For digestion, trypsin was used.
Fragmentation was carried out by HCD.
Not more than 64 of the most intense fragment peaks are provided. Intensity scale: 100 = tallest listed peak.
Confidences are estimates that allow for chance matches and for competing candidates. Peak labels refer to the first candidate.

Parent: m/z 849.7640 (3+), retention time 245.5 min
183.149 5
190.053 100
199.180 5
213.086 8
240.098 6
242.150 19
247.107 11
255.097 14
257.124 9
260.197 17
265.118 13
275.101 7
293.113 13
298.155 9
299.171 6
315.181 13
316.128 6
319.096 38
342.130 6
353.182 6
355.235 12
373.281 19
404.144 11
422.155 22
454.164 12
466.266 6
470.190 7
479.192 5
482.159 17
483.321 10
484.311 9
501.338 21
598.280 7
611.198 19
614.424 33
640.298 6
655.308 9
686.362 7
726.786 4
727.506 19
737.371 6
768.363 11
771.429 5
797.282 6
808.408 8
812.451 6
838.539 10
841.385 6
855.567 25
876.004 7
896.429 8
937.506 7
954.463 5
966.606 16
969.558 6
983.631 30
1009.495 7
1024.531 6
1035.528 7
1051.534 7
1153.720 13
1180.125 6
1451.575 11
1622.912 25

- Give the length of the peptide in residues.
  20 amino acid residues.

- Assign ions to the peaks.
  260.197 (y2), 373.281 (y3), 501.338 (y4), 614.424 (y5), 727.506 (y6), 855.567 (y7), 983.631 (y8), 1153.720 (y10), 1622.912 (y14), 876.004 (y15++), 190.053 (b1), 319.096 (b2), 482.159 (b3), 611.198 (b4), 797.282 (b5), 1451.575 (b11), 484.311 (y4-NH3), 838.539 (y7-NH3), 966.606 (y8-NH3), 255.097 (b2-CH4SO), 454.164 (a3), 213.086 (int PD), 242.150 (int LQ), 257.124 (int QQ), 265.118 (int EY-CO), 275.101 (int EY-H2O), 293.113 (int EY), 299.171 (int QGL), 315.181 (int WK), 316.128 (int EW), 342.130 (int PDE), 355.235 (int QIL), 404.144 (int EYE-H2O), 422.155 (int EYE), 470.190 (int PDEQ), 479.192 (int YEW)

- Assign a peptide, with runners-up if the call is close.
  [Acetyl]-M[Oxidation]EYEWKPDEQGLQQILQLLK
Confidence: 0.99

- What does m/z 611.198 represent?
  Assignment for m/z 611.198: b4, i.e. the first 4 residues (MEYE), charge 1+.